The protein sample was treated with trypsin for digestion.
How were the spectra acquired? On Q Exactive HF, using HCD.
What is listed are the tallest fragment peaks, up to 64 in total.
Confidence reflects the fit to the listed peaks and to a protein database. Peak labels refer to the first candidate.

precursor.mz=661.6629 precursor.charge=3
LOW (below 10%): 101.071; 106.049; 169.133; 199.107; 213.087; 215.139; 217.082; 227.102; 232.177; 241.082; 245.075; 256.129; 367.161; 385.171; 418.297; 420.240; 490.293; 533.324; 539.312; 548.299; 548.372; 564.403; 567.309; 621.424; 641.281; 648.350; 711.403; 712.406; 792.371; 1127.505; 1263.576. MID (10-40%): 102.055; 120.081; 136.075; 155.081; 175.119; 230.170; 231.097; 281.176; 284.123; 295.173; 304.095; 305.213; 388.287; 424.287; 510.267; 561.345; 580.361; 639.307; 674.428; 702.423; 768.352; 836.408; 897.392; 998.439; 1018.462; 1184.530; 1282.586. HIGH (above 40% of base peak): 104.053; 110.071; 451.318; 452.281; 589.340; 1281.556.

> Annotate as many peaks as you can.
175.119 y1+ +R, 510.267 y4+ +FST, 639.307 y5+ +E, 768.352 y6+ +E, 897.392 y7+ +E, 998.439 y8+ +T, 1281.556 y11+ +PGE, 641.281 y11++, 452.281 b1+ +(tmtpro)-F, 589.340 b2+ +H, 295.173 b2++, 702.423 b3+ +L, 424.287 a1+, 561.345 a2+, 674.428 a3+, 155.081 int(PG), 213.087 int(ET-H2O), 231.097 int(ET), 284.123 int(PGE), 385.171 int(PGET), 102.055 immonium E, 110.071 immonium H, 120.081 immonium F, 305.213 cleaved tag

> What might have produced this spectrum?
(tmtpro)-FHLPGETEEEFSTR
Posterior probability: 99%

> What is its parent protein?
Gamma-aminobutyrate transaminase POP2, mitochondrial (POP2, Q94CE5), residues 229 to 242; number of other genes with the same peptide: 2.

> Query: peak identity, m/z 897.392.
The ion at m/z 897.392 is y7+, corresponding to the last 7 residues (EEEFSTR), charge 1+.